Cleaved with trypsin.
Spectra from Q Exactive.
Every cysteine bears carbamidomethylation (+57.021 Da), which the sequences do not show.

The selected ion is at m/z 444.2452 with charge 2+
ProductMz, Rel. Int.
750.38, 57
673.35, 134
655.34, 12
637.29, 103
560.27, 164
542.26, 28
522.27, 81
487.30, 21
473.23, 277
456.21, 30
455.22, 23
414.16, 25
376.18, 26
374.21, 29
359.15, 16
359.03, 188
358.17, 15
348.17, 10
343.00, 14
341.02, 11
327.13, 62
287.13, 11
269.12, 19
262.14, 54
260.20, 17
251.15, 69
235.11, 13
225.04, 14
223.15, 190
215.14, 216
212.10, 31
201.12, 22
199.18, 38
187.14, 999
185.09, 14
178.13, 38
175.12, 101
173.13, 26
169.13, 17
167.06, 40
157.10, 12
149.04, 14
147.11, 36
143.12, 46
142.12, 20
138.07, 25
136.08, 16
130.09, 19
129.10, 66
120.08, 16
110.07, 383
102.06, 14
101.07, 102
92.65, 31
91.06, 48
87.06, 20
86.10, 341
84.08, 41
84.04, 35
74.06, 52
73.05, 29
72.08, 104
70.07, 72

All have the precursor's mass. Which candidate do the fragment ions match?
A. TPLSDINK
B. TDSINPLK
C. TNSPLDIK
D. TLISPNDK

(D)

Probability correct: 99%
Interpreted peaks: 70.07 imm. P; 74.06 a1; 84.08 imm. K-17; 86.10 imm. L/I; 87.06 imm. N; 129.10 y1-18; 130.09 y1-17; 147.11 y1; 157.10 int(SP-28); 173.13 int(IS-28); 185.09 int(SP); 187.14 a2; 201.12 int(IS); 212.10 int(PN); 215.14 b2; 262.14 y2; 327.13 int(PND); 358.17 y3-18; 359.15 y3-17; 376.18 y3; 414.16 int(SPND); 455.22 y4-18; 456.21 y4-17; 473.23 y4; 542.26 y5-18; 560.27 y5; 655.34 y6-18; 673.35 y6